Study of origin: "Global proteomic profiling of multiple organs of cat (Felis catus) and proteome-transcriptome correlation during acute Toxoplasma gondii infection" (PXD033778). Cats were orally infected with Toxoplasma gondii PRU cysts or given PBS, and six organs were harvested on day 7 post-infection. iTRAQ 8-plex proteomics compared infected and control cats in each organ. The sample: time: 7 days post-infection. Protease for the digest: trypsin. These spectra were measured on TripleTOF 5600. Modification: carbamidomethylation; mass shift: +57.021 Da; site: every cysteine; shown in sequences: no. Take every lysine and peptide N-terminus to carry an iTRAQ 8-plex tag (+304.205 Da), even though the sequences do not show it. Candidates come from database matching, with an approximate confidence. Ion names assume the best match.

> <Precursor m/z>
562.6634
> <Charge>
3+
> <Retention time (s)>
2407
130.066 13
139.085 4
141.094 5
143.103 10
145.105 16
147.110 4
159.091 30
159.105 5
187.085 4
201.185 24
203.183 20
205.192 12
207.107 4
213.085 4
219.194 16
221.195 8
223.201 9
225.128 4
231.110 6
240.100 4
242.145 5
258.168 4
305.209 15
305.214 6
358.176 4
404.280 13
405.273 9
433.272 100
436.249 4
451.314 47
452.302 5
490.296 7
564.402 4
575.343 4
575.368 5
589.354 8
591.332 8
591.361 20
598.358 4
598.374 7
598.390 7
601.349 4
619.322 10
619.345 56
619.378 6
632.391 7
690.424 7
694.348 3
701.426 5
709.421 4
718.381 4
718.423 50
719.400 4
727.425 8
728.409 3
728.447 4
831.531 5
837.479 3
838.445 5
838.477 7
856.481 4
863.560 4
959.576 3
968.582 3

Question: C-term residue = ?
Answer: Lysine, i.e. K.

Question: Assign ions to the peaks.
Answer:
159.091,immonium W
305.214,intact tag
405.273,a1
433.272,b1
451.314,y1
591.361,a2
598.390,y2
601.349,b2-H2O
619.345,b2
690.424,a3
709.421,y3-H2O
718.423,b3
727.425,y3
837.479,y4-H2O
838.477,y4-NH3
959.576,b5
968.582,y5

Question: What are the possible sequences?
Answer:
- QWVIQEFK [98%]

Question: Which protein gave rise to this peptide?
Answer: Protein farnesyltransferase/geranylgeranyltransferase type-1 subunit alpha (FNTA, A0ABI7YEF4), residues 209 to 216.

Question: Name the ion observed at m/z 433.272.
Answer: The peak at m/z 433.272 belongs to b1, i.e. the first residue (Q), charge 1+.

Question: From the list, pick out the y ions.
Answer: y1, y2, y3 and y5.